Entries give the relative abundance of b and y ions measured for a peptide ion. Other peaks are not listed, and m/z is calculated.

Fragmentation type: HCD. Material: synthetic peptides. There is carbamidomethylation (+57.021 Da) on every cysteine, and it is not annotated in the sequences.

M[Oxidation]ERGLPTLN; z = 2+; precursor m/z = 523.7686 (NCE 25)
133.061 77 y1
246.145 32 y2
347.193 1 y3
350.676 8 b6^2
401.200 23 b7^2
433.186 1 b3
444.245 43 y4
457.742 21 b8^2
603.292 70 b5
700.345 2 b6
770.452 1 y7
801.392 84 b7
914.476 100 b8

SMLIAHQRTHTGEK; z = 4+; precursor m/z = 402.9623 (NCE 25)
147.113 6 y1
219.080 16 b2
332.164 4 b3
333.177 2 y3
365.188 7 y9^3
388.867 18 y10^3
391.205 3 b7^2
414.720 1 y7^2
426.562 31 y11^3
434.225 3 y4
464.257 91 y12^3
478.749 7 y8^2
507.937 9 y13^3
547.279 19 y9^2
571.283 1 y5
582.797 100 y10^2
639.339 34 y11^2
672.331 1 y6
695.881 6 y12^2
956.491 2 y8

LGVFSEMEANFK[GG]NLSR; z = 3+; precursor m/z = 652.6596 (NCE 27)
171.113 23 b2
175.119 9 y1
262.151 16 y2
270.181 30 b3
375.235 6 y3
417.250 4 b4
439.746 9 y6^2
489.278 29 y4
496.767 4 y7^2
532.286 4 y8^2
596.807 10 y9^2
633.324 4 b6
662.327 18 y10^2
726.849 19 y11^2
731.416 24 y5
770.365 77 y12^2
843.899 100 y13^2
878.484 21 y6
893.433 23 y14^2
921.944 48 y15^2
992.527 22 y7
1063.564 26 y8
1192.607 13 y9
1323.647 8 y10

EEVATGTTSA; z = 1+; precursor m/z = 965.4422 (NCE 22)
259.092 2 b2
278.135 5 y3
358.161 8 b3
379.182 4 y4
429.198 10 b4
436.204 13 y5
530.246 38 b5
537.251 100 y6
587.267 21 b6
608.289 65 y7
688.315 60 b7
707.357 27 y8
789.362 49 b8
876.395 36 b9